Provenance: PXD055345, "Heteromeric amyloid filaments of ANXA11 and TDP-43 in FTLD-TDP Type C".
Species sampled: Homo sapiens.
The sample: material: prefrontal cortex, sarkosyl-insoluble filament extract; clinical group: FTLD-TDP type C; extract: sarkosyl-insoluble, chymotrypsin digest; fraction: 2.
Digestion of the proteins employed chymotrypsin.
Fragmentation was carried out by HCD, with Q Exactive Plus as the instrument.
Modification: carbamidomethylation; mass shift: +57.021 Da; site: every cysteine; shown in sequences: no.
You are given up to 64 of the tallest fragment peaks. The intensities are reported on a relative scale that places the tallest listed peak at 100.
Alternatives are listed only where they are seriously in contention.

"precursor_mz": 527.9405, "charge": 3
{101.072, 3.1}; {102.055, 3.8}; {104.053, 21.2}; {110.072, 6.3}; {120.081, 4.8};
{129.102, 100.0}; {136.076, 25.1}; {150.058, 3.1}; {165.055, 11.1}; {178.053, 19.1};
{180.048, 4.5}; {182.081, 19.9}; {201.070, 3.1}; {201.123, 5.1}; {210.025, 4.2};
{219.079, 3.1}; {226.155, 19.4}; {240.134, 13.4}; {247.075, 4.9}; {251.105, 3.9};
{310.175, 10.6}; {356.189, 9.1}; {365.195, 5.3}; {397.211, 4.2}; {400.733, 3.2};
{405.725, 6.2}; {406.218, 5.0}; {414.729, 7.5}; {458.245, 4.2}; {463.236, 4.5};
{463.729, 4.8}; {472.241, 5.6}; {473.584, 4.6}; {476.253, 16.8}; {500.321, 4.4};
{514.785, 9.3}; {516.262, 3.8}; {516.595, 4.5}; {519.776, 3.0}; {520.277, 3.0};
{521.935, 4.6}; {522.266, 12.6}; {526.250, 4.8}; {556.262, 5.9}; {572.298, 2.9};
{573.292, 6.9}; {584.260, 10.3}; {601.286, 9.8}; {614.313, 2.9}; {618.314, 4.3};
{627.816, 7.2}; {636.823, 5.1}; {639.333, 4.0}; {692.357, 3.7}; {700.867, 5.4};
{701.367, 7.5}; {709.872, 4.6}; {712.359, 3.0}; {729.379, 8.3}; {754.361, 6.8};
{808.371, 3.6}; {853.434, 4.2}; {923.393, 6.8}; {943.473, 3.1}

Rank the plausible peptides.
QGRCVKVDLSEKY (99%)

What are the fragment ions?
| m/z | ion |
|---|---|
| 101.072 | a1+ |
| 102.055 | Imm-E |
| 136.076 | Imm-Y |
| 182.081 | y1+ |
| 310.175 | y2+ |
| 356.189 | b6-H2O++ |
| 365.195 | b6++ |
| 405.725 | b7-H2O++ |
| 406.218 | b7-NH3++ |
| 414.729 | b7++ |
| 463.236 | b8-H2O++ |
| 463.729 | b8-NH3++ |
| 472.241 | b8++ |
| 519.776 | b9-H2O++ |
| 520.277 | b9-H2O++ M+1 |
| 521.935 | p-H2O+++ |
| 522.266 | p-NH3+++ |
| 526.250 | y4+ |
| 572.298 | b10++ |
| 573.292 | a5+ |
| 584.260 | b5-NH3+ |
| 601.286 | b5+ |
| 627.816 | b11-H2O++ |
| 636.823 | b11++ |
| 639.333 | y5+ |
| 692.357 | b12-NH3++ |
| 700.867 | b12++ |
| 701.367 | b12++ M+1 |
| 712.359 | b6-NH3+ |
| 729.379 | b6+ |
| 754.361 | y6+ |
| 853.434 | y7+ |
| 943.473 | b8+ |

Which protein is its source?
Matrin-3 (MATR3, P43243), residues 560 to 572.

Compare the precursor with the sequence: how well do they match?
m/z calculated: 527.9400. Resulting error: +1.0 ppm.